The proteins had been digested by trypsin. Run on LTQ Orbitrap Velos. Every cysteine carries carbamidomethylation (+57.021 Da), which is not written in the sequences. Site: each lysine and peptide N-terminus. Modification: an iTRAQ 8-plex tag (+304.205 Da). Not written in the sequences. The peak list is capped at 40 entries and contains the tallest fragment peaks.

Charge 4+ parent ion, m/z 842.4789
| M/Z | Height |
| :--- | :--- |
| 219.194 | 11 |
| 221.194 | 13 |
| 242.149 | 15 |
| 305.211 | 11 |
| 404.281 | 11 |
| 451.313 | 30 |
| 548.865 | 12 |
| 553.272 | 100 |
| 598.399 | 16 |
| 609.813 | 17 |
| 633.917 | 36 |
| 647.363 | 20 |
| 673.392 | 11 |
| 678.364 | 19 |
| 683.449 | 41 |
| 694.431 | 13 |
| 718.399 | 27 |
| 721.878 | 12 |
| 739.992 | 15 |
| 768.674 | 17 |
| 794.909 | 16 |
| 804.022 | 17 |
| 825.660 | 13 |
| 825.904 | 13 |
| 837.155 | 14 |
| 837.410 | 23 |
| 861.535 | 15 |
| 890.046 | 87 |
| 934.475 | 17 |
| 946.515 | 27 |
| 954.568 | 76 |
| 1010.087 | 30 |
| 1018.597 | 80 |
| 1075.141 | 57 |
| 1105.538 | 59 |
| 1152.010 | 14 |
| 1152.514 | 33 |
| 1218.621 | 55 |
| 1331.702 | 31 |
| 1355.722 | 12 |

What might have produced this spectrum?
1. EGGVASENGLLQEGDQLVAVNKVK, probability 0.99

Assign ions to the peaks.
451.313 [y1] | 548.865 [y4^2] | 598.399 [y5^2] | 633.917 [y6^2] | 683.449 [y7^2] | 739.992 [y8^2] | 804.022 [y9^2] | 861.535 [y10^2] | 890.046 [y11^2] | 954.568 [y12^2] | 1018.597 [y13^2] | 1075.141 [y14^2] | 647.363 [b4] | 718.399 [b5] | 934.475 [b7] | 1105.538 [b9] | 1218.621 [b10] | 1331.702 [b11] | 1010.087 [y13-NH3^2] | 242.149 [int. LQ] | 305.211 [tag ion]

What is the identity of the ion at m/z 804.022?
Identity of m/z 804.022: y9^2 - the last 9 residues (QLVAVNKVK), charge 2+.

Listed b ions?
b4, b5, b7, b9, b10 and b11.